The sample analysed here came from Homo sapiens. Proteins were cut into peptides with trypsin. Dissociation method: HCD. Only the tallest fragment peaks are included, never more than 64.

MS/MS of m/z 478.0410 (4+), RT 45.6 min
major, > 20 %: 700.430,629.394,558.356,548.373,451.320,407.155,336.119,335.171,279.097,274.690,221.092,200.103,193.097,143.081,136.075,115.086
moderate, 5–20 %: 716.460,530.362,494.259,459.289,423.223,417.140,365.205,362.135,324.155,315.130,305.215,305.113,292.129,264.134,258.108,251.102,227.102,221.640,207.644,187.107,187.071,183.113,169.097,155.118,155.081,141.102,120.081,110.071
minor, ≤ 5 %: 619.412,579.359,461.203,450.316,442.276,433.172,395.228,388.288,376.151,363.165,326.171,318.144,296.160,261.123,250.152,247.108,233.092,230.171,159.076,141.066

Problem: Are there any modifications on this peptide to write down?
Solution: Yes. To report: a TMTpro tag on the N-terminus and a TMTpro tag on K14.

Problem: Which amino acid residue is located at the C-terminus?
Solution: K = lysine.

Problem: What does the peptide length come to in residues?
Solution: The peptide is 14 residues long.

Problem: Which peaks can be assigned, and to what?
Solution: 451.320 y1; 548.373 y2; 274.690 y2++; 619.412 y3; 716.460 y4; 459.289 b2; 558.356 b3; 629.394 b4; 700.430 b5; 530.362 a3; 305.215 whole tag

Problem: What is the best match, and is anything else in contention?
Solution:
#1 (+304.21)-PGVAAPPEVAPAPK(+304.21)	0.99

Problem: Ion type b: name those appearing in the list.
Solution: b2, b3, b4 and b5.

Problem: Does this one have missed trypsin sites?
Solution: There are none.